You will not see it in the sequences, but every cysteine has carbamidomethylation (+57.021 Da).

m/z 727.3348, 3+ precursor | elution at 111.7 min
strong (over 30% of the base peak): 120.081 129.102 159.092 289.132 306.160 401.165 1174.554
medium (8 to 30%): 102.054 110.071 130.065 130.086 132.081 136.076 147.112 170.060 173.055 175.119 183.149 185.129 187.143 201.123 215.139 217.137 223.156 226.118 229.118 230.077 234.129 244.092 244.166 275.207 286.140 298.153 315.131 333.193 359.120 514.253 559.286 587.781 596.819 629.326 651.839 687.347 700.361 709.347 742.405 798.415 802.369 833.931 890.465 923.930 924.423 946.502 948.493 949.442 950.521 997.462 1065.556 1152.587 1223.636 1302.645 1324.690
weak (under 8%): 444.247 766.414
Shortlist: {"WFDENWKPQFDQPEWK": "99%"}
Elemental formula: C105H134N24O28 | Calculated monoisotopic mass: 2178.9799 Da | Precursor error: +1.2 ppm | Share of listed intensity explained: 43% | Measured neutral mass: 2178.983 Da | Stretches of unproven order: D3-W6, P8-Q9, P13-E14
Fragment ions: imm(E) (102.054), imm(F) (120.081), y1-18 (129.102), y1-17 (130.086), y1 (147.112), imm(W) (159.092), a2 (306.160), y2 (333.193), internal DEN (359.120), y4 (559.286), y9(2+) (587.781), y10(2+) (651.839), y5 (687.347), y6 (802.369), y14(2+) (923.930), b14(2+) (924.423), y7 (949.442), y15(2+) (997.462), y9 (1174.554), y10 (1302.645)
Apparently also in the isolation window: GDIDIASALTASDLATFQDKK (3+), giving b2 (173.055), y2 (275.207), b3 (286.140), b4 (401.165), b5 (514.253), y6 (766.414), y9 (1065.556), y10 (1152.587), y11 (1223.636)

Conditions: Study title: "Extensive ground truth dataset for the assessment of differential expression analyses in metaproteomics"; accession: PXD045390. Proteins were cut into peptides with trypsin. Instrument and fragmentation method: Orbitrap Exploris 480, HCD.